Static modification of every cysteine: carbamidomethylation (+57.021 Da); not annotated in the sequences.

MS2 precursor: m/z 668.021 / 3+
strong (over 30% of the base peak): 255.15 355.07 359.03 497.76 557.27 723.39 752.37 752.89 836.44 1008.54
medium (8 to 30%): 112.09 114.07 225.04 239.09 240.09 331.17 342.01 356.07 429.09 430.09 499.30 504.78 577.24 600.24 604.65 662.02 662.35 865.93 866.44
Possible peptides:
* SSRPEPSPRPPSVEVQPR (prob. 90%)
Calculated monoisotopic mass: 2001.0392 Da
Explained intensity: 61%
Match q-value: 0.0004
Measured neutral mass: 2001.041 Da
Order not shown by the fragments: S1-R3, P4-E5, P6-R9, P10-E14, V15-Q16, P17-R18
Fragment assignments: 112.09 is imm(R-NH3), 255.15 is y2-NH3, 331.17 is b3, 497.76 is b9(2+), 499.30 is y4, 504.78 is y9(2+), 557.27 is b5, 662.02 is prec-H2O(3+), 662.35 is prec-NH3(3+), 723.39 is y13(2+), 752.37 is b14(2+), 836.44 is y15(2+), 865.93 is b16(2+), 866.44 is b16(2+) isotope, 1008.54 is y9

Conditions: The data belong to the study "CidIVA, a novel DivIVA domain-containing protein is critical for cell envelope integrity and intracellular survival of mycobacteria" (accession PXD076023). FLAG immunoprecipitation from cell lysates; reduction with TCEP, alkylation with iodoacetamide, trypsin digestion 16 h at 37 °C, C18 cleanup; LC-MS/MS on Orbitrap, Proteome Discoverer results. The sample: organism: Mycobacterium smegmatis; material: cell lysate immunoprecipitate; treatment: anti-FLAG pull-down; time: 12 h growth. Digestion: trypsin. MS instrument: orbitrap | fragmentation: HCD.